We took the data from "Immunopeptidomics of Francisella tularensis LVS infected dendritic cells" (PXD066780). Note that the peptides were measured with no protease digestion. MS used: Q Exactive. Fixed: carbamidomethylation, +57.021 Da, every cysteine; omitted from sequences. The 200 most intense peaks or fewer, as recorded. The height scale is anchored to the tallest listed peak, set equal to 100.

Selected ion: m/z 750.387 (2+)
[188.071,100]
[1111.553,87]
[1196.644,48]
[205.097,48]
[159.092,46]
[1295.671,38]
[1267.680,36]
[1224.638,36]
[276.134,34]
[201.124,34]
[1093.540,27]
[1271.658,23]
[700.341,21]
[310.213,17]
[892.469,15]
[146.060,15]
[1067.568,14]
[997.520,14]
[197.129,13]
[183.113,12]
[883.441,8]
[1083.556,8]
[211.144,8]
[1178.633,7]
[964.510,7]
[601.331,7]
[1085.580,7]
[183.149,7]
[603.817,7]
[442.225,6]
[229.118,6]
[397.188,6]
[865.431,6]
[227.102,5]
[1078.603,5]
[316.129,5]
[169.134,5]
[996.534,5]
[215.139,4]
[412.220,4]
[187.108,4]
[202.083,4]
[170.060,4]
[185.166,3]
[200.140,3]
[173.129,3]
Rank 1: EVWERPLSNLAW
Match confidence: firm
Elemental formula: C70H102N18O19 | Backbone bonds with an ion: 6 of 11 | Protein match: Alpha-galactosidase A (Gla, P51569) | Taxon: Mus musculus | Order taken from the database: E1-V2, E4-R5, P6-N9
Ions assigned: imm(W) = 159.09; PL-CO internal = 183.15; a(2)+ = 201.12; SN internal = 202.08; y(1)+ = 205.10; PL internal = 211.14; b(2)+ = 229.12; y(2)+ = 276.13; WE internal = 316.13; b(3)-H2O+ = 397.19; PLSN internal = 412.22; b(10)-H2O++ = 603.82; b(5)+ = 700.34; b(7)-H2O+ = 892.47; y(9)-H2O+ = 1067.57; a(9)+ = 1083.56; y(9)+ = 1085.58; b(9)-H2O+ = 1093.54; b(9)+ = 1111.55; a(10)+ = 1196.64; b(10)+ = 1224.64; a(11)+ = 1267.68; y(10)+ = 1271.66; b(11)+ = 1295.67